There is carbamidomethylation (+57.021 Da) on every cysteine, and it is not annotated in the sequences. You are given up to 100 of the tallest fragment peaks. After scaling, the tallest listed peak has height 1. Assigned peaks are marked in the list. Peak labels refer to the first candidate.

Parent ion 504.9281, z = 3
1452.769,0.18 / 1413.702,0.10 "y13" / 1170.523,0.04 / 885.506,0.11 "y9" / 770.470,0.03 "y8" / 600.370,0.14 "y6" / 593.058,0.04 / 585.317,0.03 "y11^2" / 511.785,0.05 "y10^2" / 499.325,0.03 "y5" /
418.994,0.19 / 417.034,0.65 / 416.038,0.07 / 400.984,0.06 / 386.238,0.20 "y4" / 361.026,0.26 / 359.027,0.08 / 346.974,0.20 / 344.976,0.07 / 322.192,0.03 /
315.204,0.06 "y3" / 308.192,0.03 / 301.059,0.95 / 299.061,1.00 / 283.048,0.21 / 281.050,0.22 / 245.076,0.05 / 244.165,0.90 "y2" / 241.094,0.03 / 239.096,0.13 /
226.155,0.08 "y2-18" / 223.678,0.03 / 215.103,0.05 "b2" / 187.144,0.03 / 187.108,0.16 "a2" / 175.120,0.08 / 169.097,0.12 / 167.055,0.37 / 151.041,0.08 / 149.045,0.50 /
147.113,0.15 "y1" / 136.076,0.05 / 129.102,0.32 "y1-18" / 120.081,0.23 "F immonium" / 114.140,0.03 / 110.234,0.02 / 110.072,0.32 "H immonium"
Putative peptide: VDEFHDGLTIAAPK [firm, 99%]
Modified residues: none
Chemical formula: C68H105N17O22
Mass error: +0.3 ppm
Explained intensity: 34%
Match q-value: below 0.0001
Source protein: 3-phosphoshikimate 1-carboxyvinyltransferase (aroA, A0A060HNJ7)
Species: Nitrososphaera viennensis
Neutral mass: 1511.762 Da

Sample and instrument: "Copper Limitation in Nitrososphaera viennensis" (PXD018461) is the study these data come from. The sample was prepared from Nitrososphaera viennensis EN76. Sample details: strain: EN76; material: cells; treatment: copper limitation (TETA chelator); time: 13 days; extract: TRIzol protein extract. The proteins underwent trypsin digestion. Mass spectrometer: Q Exactive Plus. Fragment m/z values are singly charged equivalents where a charge could be assigned, and as recorded otherwise.